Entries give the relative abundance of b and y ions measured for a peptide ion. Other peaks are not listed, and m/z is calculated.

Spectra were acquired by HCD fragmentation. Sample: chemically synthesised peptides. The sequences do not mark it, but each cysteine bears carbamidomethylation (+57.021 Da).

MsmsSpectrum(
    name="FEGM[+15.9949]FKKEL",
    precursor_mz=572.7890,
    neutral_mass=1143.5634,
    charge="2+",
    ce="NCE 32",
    peakList={132.102: (29, "y1"), 261.145: (4, "y2"), 277.118: (100, "b2"), 332.705: (2, "y5^2+"), 334.140: (38, "b3"), 389.239: (49, "y3"), 406.223: (5, "y6^2+"), 434.733: (53, "y7^2+"), 442.720: (10, "b7^2+"), 481.175: (18, "b4"), 499.255: (31, "y8^2+"), 507.242: (24, "b8^2+"), 517.334: (32, "y4"), 628.244: (5, "b5"), 664.403: (38, "y5"), 756.339: (6, "b6"), 811.438: (9, "y6"), 868.460: (90, "y7"), 884.433: (16, "b7"), 997.502: (25, "y8")}
)

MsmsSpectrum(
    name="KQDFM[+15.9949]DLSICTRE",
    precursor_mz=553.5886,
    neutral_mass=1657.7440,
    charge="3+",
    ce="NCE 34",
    peakList={148.060: (99, "y1"), 257.161: (5, "b2"), 283.124: (6, "y4^2+"), 304.162: (6, "y2"), 333.649: (15, "b5^2+"), 339.666: (9, "y5^2+"), 372.188: (11, "b3"), 391.163: (15, "b6^2+"), 405.209: (23, "y3"), 439.724: (2, "y7^2+"), 491.221: (6, "b8^2+"), 519.256: (23, "b4"), 565.240: (100, "y4"), 666.292: (7, "b5"), 678.324: (44, "y5"), 765.356: (96, "y6"), 781.319: (58, "b6"), 878.440: (4, "y7"), 894.403: (5, "b7"), 981.435: (5, "b8"), 993.467: (3, "y8")}
)

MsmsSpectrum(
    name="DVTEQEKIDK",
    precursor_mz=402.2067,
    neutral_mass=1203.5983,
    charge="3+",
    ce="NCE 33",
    peakList={147.113: (100, "y1"), 215.103: (23, "b2"), 262.140: (51, "y2"), 375.224: (30, "y3"), 380.714: (7, "y6^2+"), 495.759: (30, "y8^2+"), 503.319: (25, "y4"), 760.420: (44, "y6"), 889.463: (12, "y7")}
)

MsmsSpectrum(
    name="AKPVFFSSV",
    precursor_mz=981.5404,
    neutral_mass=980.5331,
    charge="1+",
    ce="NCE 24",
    peakList={543.329: (23, "b5"), 586.287: (5, "y5"), 690.397: (29, "b6"), 777.429: (22, "b7"), 782.408: (100, "y7"), 864.461: (28, "b8")}
)